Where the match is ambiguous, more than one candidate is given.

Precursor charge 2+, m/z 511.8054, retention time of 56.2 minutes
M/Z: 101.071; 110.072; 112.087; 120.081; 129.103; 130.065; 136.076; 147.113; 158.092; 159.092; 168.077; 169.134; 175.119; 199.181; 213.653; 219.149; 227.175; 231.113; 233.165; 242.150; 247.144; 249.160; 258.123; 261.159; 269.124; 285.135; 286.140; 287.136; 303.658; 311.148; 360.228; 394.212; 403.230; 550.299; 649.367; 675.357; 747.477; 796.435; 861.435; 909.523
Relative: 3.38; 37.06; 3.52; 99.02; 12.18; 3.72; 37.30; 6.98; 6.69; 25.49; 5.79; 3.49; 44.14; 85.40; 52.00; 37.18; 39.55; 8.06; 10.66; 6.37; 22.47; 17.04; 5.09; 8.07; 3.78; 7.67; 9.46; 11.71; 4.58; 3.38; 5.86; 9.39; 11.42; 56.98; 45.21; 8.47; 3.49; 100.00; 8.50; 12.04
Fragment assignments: 175.12: y1 | 403.23: y3 | 550.30: y4 | 649.37: y5 | 796.44: y6 | 909.52: y7 | 227.18: b2 | 158.09: y1-NH3 | 287.14: y2-NH3 | 199.18: a2 | 219.15: internal FV-CO | 233.17: internal LF-CO | 247.14: internal FV | 261.16: internal LF | 360.23: internal LFV | 394.21: internal FVF | 112.09: R-NH3 immonium | 120.08: F immonium
First choice: LLFVFVER, probability 99%
Mods: none | Elemental formula: C51H79N11O11 | Error: +0.2 ppm | Explained intensity: 69% | Bonds covered: 6 of 7 | Residues the ladder does not order: V6-E7

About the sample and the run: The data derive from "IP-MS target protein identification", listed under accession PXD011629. Conditions of this sample: material: SDS-PAGE gel band of immunoprecipitate; treatment: immunoprecipitation with monoclonal antibody; extract: antibody pull-down, in-gel digest. Proteolysis was carried out with trypsin. Dissociation method: HCD.